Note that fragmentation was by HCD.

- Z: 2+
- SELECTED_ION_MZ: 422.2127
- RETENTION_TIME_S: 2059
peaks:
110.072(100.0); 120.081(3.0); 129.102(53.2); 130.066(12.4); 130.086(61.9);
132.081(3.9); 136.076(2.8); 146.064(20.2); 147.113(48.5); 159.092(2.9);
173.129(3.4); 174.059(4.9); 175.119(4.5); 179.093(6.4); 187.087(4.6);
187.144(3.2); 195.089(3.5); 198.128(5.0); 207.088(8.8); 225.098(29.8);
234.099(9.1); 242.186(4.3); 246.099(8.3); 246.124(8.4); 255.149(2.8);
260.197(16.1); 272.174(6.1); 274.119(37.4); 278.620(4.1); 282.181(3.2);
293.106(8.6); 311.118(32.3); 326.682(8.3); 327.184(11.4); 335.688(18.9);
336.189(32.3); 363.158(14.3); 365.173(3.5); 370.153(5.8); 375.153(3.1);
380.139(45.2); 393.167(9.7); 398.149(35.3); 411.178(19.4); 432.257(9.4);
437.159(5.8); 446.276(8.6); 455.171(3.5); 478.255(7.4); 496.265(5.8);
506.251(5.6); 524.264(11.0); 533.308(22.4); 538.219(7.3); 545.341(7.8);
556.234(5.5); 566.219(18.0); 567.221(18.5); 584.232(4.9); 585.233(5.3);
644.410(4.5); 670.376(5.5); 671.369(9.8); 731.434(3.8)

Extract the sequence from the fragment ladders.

The precursor's neutral mass is 842.411 Da, given m/z 422.2127 and charge 2+.

y series, C-terminal end first, starting from the mass of water plus a proton (19.018):
y1 147.113: +128.095 = K
y2 260.197: +113.084 = L/I
y3 446.276: +186.079 = W
y4 533.308: +87.032 = S
From the last y ion to the whole peptide (MH+): 310.11 = a gap (could be M(+15.99) + Y, in either order)

For the b series, read from the N-terminus and start from a proton (1.007):
b1 174.059: +173.052 = M with the terminal +42.01
b2 311.118: +137.059 = H
b3 398.149: +87.031 = S
b4 584.232: +186.083 = W
Step from the final b ion to the whole peptide (MH+ - H2O): 241.18 = a gap (could be K + L/I, in either order)

The assignment is [Acetyl]-MHSWIK, and calculation gives its mass as 842.411 Da. Telling L from I takes more than these masses.

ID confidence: 99%
Annotation: {"110.072": "immonium H", "129.102": "y1-H2O", "130.086": "y1-NH3", "146.064": "a1", "147.113": "y1", "159.092": "immonium W", "174.059": "b1", "207.088": "int. HS-H2O", "225.098": "int. HS", "242.186": "y2-H2O", "246.124": "int. SW-CO", "260.197": "y2", "274.119": "int. SW", "293.106": "b2-H2O", "311.118": "b2", "326.682": "y5-H2O++", "335.688": "y5++", "370.153": "a3", "380.139": "b3-H2O", "393.167": "int. HSW-H2O", "398.149": "b3", "411.178": "int. HSW", "446.276": "y3", "524.264": "int. HSWI", "533.308": "y4", "556.234": "a4", "566.219": "b4-H2O", "584.232": "b4"}